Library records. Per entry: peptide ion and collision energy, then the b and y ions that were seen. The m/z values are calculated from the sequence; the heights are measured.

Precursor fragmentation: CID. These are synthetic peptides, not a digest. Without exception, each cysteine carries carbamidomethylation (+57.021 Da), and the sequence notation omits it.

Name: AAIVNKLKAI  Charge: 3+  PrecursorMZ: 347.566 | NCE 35
143.081=1000 b2
256.166=100 b3
331.234=200 y3
393.266=1600 y7(2+)
444.318=100 y4
449.808=10000 y8(2+)
455.298=300 b9(2+)
485.326=3101 y9(2+)
686.456=100 y6

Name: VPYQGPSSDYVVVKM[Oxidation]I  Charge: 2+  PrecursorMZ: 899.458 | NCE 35
279.137=256 y2
407.232=1282 y3
488.250=1025 b4
506.301=1282 y4
605.369=1538 y5
627.326=256 y11(2+)
704.438=256 y6
719.866=256 y13(2+)
729.357=769 b7
760.393=256 b14(2+)
801.398=513 y14(2+)
816.389=769 b8
833.911=7181 b15(2+)
867.501=10000 y7
931.416=1282 b9
1094.479=1282 b10
1193.547=2820 b11
1253.645=5385 y11
1292.616=3846 b12
1310.666=1538 y12
1391.684=3846 b13
1519.779=769 b14

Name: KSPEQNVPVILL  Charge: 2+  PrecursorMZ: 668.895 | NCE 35
245.186=2500 y2
342.669=200 b6(2+)
358.270=1000 y3
392.203=100 b7(2+)
440.730=400 b8(2+)
442.230=300 b4
457.338=300 y4
490.264=300 b9(2+)
546.806=4600 b10(2+)
554.391=5298 y5
570.288=700 b5
603.348=10000 b11(2+)
653.460=500 y6
684.331=200 b6
767.503=400 y7
783.400=5801 b7
880.452=300 b8
895.561=200 y8
979.521=3401 b9
1092.605=8599 b10
1121.656=300 y10
1205.689=400 b11
1208.688=500 y11

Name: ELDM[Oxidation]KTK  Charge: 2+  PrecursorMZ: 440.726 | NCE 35
262.149=2500 y4(2+)
376.255=10000 y3
523.291=5000 y4
638.318=7500 y5

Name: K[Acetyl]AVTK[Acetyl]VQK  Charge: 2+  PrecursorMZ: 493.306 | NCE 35
147.113=300 y1
242.150=3401 b2
275.171=600 y2
323.200=300 y5(2+)
341.218=4700 b3
374.240=900 y3
442.266=400 b4
544.345=1300 y4
612.372=600 b5
645.393=7500 y5
711.440=1000 b6
744.461=10000 y6
815.499=1400 y7
839.499=1400 b7

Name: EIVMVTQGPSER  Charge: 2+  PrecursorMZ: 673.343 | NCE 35
243.134=600 b2
304.162=200 y2
342.202=1300 b3
387.691=700 y7(2+)
391.194=200 y3
437.225=200 y8(2+)
473.243=1700 b4
488.246=3899 y4
502.745=1200 y9(2+)
545.268=8999 y5
552.279=2300 y10(2+)
572.311=3799 b5
608.821=500 y11(2+)
774.374=10000 y7
801.417=3301 b7
858.439=3101 b8
873.442=3601 y8
955.492=200 b9
1004.483=3301 y9
1042.524=200 b10
1103.551=1000 y10
1171.566=600 b11

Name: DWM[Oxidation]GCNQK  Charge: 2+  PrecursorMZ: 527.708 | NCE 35
275.171=600 y2
302.114=2900 b2
377.155=1000 y6(2+)
389.214=1500 y3
449.149=2800 b3
470.194=3000 y7(2+)
506.170=1400 b4
549.245=600 y4
606.266=10000 y5
666.201=900 b5
753.302=8799 y6
780.244=800 b6
908.303=1000 b7

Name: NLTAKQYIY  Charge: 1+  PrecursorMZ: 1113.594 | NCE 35
400.219=200 b4
528.314=500 b5
586.287=200 y4
656.373=2000 b6
714.382=800 y5
785.419=700 y6
819.436=2900 b7
886.467=1100 y7
932.520=10000 b8
999.551=100 y8